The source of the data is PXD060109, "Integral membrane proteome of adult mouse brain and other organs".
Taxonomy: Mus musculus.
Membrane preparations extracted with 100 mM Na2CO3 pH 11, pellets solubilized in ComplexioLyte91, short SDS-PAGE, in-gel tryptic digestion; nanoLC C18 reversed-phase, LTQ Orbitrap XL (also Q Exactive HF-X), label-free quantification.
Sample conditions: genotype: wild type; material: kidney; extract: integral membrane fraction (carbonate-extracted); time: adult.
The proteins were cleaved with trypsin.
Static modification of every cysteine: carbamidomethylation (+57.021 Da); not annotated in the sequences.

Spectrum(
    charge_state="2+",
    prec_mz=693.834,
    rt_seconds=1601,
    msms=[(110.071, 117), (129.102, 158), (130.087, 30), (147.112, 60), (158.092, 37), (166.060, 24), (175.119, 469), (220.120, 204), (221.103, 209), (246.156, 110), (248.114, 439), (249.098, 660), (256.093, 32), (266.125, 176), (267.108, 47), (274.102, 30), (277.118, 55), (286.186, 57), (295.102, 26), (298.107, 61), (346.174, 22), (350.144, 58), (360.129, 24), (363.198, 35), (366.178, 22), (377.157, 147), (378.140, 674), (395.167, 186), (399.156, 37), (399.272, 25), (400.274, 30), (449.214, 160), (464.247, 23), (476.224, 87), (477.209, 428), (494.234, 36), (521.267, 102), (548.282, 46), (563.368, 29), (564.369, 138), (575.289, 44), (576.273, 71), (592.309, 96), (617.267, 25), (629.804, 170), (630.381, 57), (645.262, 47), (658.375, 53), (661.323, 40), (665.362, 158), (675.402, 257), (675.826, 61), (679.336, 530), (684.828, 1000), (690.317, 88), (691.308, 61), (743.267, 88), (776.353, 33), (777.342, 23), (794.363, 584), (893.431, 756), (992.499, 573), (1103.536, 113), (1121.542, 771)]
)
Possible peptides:
1) QHEVVDSAGTSTR, 99%
Formula: C55H91N19O23 | Calculated mass: 1385.6535 Da | Intensity explained: 79% | Cleavages seen: 11 of 12 | Residues whose order the peaks leave open: S11-T12
Annotation:
110.071  imm H
158.092  y1-NH3
175.119  y1
248.114  b2-H2O
249.098  b2-NH3
256.093  int. DSA-H2O
266.125  b2
267.108  int. HE
274.102  int. DSA
346.174  y3-NH3
363.198  y3
366.178  int. HEV
377.157  b3-H2O
378.140  b3-NH3
395.167  b3
464.247  y4
476.224  b4-H2O
477.209  b4-NH3
494.234  b4
521.267  y5
575.289  b5-H2O
576.273  b5-NH3
592.309  y6
629.804  y12^2
661.323  y7-H2O
679.336  y7
684.828  prec-H2O^2
690.317  b6-H2O
691.308  b6-NH3
776.353  y8-H2O
794.363  y8
893.431  y9
992.499  y10
1103.536  y11-H2O
1121.542  y11